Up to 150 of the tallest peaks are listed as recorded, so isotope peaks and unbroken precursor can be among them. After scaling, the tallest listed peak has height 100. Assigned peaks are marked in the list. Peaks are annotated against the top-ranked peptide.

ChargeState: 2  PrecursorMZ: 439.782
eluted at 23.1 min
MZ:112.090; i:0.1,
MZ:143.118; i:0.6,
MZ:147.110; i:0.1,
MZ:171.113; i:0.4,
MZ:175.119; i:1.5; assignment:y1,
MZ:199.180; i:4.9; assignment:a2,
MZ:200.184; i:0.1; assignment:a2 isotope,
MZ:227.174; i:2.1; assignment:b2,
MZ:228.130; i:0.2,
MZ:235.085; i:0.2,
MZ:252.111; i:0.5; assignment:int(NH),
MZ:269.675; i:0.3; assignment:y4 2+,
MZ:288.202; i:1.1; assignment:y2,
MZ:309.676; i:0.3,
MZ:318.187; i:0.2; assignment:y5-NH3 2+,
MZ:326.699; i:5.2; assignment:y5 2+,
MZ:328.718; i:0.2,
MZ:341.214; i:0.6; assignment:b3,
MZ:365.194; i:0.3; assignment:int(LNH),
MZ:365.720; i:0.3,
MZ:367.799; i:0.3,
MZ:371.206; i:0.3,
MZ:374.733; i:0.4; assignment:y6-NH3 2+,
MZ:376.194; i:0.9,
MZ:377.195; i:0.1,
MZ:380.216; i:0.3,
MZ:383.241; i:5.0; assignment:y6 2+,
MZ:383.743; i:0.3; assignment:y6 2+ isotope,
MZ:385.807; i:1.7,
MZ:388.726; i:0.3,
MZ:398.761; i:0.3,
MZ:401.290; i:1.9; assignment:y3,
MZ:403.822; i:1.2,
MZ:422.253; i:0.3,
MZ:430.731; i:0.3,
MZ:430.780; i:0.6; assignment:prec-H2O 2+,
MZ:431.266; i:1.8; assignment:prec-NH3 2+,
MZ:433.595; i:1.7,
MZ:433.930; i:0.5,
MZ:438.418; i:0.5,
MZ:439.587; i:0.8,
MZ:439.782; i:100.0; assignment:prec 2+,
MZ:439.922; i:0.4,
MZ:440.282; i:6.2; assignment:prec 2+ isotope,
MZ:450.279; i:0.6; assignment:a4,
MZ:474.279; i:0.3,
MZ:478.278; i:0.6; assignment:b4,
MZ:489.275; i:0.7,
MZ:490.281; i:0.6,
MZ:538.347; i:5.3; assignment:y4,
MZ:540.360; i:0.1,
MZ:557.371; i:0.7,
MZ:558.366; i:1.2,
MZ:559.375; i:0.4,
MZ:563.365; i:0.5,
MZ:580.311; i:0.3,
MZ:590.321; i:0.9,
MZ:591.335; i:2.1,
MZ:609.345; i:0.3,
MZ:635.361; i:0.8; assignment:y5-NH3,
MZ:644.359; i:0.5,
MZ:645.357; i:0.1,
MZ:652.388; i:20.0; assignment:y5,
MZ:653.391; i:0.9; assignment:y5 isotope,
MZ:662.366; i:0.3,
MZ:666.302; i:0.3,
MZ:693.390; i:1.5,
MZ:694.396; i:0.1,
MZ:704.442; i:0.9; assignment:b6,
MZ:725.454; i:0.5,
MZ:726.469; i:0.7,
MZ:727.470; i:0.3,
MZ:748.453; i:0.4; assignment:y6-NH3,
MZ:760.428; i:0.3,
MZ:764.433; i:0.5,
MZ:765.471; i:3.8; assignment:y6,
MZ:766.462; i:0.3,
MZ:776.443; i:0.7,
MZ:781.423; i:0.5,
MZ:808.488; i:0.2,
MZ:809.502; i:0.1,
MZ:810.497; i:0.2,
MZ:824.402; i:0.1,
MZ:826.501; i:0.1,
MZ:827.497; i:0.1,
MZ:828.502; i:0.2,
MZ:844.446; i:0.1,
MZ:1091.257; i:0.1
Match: ILNHLIR
Match confidence: very strong
Calculated mass: 877.5498 Da; Cleavages seen: 6 of 6; Observed mass: 877.549 Da; Order not fixed by the main ion series: none

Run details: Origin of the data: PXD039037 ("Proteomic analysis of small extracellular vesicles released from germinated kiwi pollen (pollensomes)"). This sample is of Actinidia chinensis origin. Cleavage enzyme: trypsin. These spectra were measured on TripleTOF 6600.